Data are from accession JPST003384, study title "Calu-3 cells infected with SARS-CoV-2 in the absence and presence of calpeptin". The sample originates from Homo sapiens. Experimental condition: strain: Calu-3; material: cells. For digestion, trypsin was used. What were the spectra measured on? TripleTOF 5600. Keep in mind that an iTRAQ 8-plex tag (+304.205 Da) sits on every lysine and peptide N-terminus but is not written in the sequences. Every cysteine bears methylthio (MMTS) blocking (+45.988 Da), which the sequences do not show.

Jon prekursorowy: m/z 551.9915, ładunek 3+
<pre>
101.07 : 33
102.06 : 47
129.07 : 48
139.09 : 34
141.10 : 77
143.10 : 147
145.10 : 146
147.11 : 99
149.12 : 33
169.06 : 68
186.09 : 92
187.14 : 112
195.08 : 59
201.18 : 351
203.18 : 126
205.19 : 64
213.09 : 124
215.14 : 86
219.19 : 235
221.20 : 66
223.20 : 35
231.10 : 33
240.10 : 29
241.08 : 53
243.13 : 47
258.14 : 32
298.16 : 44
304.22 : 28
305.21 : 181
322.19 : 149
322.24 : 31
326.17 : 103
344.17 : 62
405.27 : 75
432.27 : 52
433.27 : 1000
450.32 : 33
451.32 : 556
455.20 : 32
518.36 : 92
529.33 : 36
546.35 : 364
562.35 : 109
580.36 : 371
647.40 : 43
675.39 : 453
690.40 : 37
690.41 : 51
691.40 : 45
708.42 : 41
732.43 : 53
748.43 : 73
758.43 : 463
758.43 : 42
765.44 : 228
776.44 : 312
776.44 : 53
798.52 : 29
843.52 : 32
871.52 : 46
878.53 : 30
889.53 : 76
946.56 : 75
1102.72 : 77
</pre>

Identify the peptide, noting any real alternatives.
QLETLGQEK (prob. 99%)

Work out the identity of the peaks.
451.32,y1
580.36,y2
708.42,y3
765.44,y4
878.53,y5
433.27,b1
546.35,b2
675.39,b3
776.44,b4
889.53,b5
946.56,b6
562.35,y2-H2O
690.41,y3-H2O
691.40,y3-NH3
748.43,y4-NH3
529.33,b2-NH3
758.43,b4-H2O
871.52,b5-H2O
405.27,a1
518.36,a2
647.40,a3
186.09,int(GQ)
187.14,int(TL-CO)
215.14,int(TL)
243.13,int(LE)
102.06,immonium E
305.21,cleaved tag

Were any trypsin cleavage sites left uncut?
Zero missed sites.